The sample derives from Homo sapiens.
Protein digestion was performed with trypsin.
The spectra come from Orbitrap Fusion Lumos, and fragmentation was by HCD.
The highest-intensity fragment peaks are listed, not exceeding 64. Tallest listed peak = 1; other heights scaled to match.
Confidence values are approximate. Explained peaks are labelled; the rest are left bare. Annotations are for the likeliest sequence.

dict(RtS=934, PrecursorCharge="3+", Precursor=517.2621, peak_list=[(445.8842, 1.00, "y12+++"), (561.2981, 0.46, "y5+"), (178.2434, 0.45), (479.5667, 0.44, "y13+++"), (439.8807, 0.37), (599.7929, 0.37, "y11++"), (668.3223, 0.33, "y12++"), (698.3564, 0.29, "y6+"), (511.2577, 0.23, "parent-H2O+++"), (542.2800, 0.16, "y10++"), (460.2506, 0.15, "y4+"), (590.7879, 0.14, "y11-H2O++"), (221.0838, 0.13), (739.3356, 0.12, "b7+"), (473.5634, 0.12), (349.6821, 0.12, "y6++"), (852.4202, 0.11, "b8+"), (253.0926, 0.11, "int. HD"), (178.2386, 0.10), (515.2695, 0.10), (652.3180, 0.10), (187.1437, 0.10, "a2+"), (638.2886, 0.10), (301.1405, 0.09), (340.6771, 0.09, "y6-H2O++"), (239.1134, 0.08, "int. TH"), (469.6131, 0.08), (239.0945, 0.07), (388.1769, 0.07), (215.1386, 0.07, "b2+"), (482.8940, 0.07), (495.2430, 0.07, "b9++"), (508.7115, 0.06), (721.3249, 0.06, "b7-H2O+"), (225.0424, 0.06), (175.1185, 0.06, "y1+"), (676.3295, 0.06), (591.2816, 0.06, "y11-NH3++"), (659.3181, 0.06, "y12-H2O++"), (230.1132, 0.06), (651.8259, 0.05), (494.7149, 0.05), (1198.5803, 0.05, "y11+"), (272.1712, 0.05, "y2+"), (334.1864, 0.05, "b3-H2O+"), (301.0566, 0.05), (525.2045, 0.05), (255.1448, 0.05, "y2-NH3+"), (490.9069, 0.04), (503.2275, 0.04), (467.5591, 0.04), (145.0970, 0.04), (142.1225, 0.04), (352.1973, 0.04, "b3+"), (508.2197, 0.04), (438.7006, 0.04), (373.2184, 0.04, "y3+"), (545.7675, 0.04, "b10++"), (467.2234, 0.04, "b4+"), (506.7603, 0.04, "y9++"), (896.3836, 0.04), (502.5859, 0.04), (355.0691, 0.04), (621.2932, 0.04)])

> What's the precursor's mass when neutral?
That works out to 1548.764 Da: (m/z − 1.00728) × 3.

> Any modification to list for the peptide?
No, none.

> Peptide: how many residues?
It has 14 residues.

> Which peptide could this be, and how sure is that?
  LTHDASNIHTSTPR [99%]